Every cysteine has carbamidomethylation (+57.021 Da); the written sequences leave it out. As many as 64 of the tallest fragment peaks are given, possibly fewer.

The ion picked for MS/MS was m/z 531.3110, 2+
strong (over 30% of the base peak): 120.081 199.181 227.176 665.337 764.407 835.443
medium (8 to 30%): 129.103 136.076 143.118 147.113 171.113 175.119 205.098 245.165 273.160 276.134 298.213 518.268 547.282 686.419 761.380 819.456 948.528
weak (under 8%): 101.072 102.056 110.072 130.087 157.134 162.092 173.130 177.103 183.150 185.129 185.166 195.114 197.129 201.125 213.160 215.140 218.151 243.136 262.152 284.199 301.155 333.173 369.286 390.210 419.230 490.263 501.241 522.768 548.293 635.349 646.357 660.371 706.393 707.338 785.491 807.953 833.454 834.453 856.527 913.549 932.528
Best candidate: LLAVFQQSR (99%)
Elemental formula: C48H80N14O13; Calculated monoisotopic mass: 1060.6029 Da; Share of listed intensity explained: 64%; Bond coverage: 8 of 8; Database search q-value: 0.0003; Protein: Gfo/Idh/MocA family oxidoreductase (KB449_25170, A0ABT6TR47); Location: 121-129; Observed mass: 1060.607 Da; Order taken from the database: none
Peak labels:
y7+ 835.443
a2+ 199.181
y5+ 665.337
b2+ 227.176
F immonium 120.081
y6+ 764.407
b3+ 298.213
internal AV-CO 143.118
y4+ 518.268
y1+ 175.119
internal FQ 276.134
internal AV 171.113
y8+ 948.528
internal LA 185.129
y3+ 390.210
y5++ 333.173
Q immonium 101.072
internal LA-CO 157.134
internal LAV 284.199
y2+ 262.152
y4-NH3+ 501.241

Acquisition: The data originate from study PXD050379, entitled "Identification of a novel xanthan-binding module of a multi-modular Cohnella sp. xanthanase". The sample material stems from Cohnella sp. The enzyme used for digestion was trypsin. Acquisition: HCD on Q Exactive HF.